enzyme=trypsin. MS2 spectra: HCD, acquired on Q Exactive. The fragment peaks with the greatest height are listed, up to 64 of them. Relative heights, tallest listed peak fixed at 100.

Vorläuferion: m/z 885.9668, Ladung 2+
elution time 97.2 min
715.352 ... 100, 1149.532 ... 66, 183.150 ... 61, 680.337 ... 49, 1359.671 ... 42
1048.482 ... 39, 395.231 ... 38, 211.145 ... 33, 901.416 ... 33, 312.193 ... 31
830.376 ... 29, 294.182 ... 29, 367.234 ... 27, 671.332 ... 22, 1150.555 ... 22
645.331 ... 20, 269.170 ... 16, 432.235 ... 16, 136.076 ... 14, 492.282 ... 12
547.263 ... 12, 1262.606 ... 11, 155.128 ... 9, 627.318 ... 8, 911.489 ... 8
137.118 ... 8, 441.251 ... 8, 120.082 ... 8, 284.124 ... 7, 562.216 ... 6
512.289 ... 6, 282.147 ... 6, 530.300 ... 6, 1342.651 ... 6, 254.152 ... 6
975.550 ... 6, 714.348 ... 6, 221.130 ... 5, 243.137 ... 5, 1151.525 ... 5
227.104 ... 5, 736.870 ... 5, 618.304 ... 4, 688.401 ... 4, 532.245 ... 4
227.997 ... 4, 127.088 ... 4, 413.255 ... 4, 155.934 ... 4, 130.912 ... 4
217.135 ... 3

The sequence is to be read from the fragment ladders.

For precursor m/z 885.9668 and charge 2+: neutral mass 1769.919 Da.

y ladder, read from the C-terminal end, beginning with water plus a proton (19.018):
y1 155.128: +136.110 = K(+8.01)
y2 269.170: +114.042 = N
y3 432.235: +163.065 = Y
y4 547.263: +115.028 = D
y5 618.304: +71.041 = A
y6 715.352: +97.048 = P
y7 830.376: +115.024 = D
y8 901.416: +71.040 = A
y9 1048.482: +147.066 = F
y10 1149.532: +101.050 = T
y11 1262.606: +113.074 = L/I
y12 1359.671: +97.065 = P
End of the y ladder to MH+: 411.26 = a gap of unknown composition

These steps get as far as <411.26>PLTFADPADYNK(+8.01), leaving the gaps open. L = Leu or Ile.

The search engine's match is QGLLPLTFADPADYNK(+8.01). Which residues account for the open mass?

- QGLL: calculated 411.248, observed 411.26
Its calculated mass is 1769.908 Da, and the precursor gives 1769.919.

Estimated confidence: 99%
Fragment ions: y1 = 155.128; y2 = 269.170; y3 = 432.235; y4 = 547.263; y5 = 618.304; y6 = 715.352; y7 = 830.376; y8 = 901.416; y9 = 1048.482; y10 = 1149.532; y11 = 1262.606; y12 = 1359.671; y12++ = 680.337; y1-H2O = 137.118; y12-NH3 = 1342.651; y12-H2O++ = 671.332; b3-NH3 = 282.147; b4-NH3 = 395.231; b5-NH3 = 492.282; internal LP-CO = 183.150; internal LP = 211.145; internal ADP = 284.124; internal PLT-H2O = 294.182; internal PLT = 312.193; internal PLTFA = 530.300; imm(F) = 120.082; imm(Y) = 136.076